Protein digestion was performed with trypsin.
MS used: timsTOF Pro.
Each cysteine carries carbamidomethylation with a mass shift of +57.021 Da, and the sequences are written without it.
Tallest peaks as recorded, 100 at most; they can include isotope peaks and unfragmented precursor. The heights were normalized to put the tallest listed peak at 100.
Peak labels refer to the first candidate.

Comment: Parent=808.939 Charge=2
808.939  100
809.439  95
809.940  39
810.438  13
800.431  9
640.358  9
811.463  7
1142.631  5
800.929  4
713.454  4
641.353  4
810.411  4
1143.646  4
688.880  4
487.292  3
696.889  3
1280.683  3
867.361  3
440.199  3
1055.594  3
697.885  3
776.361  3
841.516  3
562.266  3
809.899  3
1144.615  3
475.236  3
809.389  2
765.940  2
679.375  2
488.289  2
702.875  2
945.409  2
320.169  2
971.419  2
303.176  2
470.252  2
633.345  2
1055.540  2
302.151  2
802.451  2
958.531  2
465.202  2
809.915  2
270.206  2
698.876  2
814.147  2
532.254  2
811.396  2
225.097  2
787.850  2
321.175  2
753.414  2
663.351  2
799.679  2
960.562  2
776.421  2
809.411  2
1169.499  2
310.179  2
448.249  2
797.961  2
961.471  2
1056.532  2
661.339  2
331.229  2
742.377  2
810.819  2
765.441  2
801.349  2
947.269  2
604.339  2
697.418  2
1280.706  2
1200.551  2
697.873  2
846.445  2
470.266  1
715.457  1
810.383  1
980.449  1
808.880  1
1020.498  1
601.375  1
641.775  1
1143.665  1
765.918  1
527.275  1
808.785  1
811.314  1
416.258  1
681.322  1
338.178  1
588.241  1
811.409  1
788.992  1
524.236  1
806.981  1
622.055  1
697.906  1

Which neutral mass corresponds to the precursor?
The m/z less the proton mass (1.00728), all multiplied by 2, is 1615.863 Da.

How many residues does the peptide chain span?
A total of 14 residues.

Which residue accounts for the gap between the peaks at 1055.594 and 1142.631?
Taking the difference yields 87.037, in agreement with serine (S), residue mass 87.032.

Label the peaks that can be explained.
{"225.097": "b2", "303.176": "y2", "310.179": "a3", "320.169": "b3-H2O", "338.178": "b3", "416.258": "y3", "470.252": "int(DQLL)", "470.266": "y4-NH3", "475.236": "b4", "487.292": "y4", "562.266": "b5", "640.358": "y11^2+", "661.339": "b6", "696.889": "y12^2+", "713.454": "y6", "765.441": "y13^2+", "765.940": "y13^2+ 13C", "776.361": "b7", "800.431": "precursor-NH3^2+", "800.929": "precursor-NH3^2+ 13C", "808.939": "precursor^2+", "809.439": "precursor^2+ 13C", "809.940": "precursor^2+ 13C2", "810.438": "precursor^2+ 13C3", "841.516": "y7", "1055.594": "y9", "1142.631": "y10"}

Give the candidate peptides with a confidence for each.
SHLHSVDQLLALQR
P(correct): 99%